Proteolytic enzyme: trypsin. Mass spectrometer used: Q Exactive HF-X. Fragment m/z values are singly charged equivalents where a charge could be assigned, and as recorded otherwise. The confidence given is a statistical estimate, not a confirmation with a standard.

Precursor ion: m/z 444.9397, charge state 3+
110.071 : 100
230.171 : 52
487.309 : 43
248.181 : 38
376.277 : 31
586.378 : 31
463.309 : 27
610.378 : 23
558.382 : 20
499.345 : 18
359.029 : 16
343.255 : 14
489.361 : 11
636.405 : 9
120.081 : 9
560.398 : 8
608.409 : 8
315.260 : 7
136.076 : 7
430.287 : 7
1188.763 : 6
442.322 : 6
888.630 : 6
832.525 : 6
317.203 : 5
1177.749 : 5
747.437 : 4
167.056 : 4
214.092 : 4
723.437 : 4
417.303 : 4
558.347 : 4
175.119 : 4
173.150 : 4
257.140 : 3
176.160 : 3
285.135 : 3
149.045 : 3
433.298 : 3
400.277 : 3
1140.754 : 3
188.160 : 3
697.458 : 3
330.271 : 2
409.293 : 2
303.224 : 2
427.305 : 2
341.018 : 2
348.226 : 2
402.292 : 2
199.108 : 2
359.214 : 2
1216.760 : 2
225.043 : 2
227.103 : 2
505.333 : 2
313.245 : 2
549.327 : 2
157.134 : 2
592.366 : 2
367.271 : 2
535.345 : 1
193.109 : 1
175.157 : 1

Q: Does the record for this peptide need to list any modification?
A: Yes. Modification entry: a TMT 6/10/11-plex tag on the N-terminus and a TMT 6/10/11-plex tag on K8.

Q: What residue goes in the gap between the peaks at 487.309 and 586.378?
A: gap=99.069; residue=valine (V); residue mass=99.068

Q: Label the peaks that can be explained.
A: [(376.277, "y1 +K[TMT6plex]"), (463.309, "y2 +S"), (610.378, "y3 +F"), (747.437, "y4 +H"), (317.203, "b1 +[TMT6plex]-S"), (430.287, "b2 +L"), (487.309, "b3 +G"), (586.378, "b4 +V"), (723.437, "b5 +H"), (592.366, "y3-H2O"), (402.292, "a2"), (558.382, "a4"), (257.140, "internal-HF-CO"), (285.135, "internal-HF"), (110.071, "imm. H"), (120.081, "imm. F"), (230.171, "intact tag")]

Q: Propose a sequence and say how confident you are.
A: [TMT6plex]-SLGVHFSK[TMT6plex], almost certain, 99%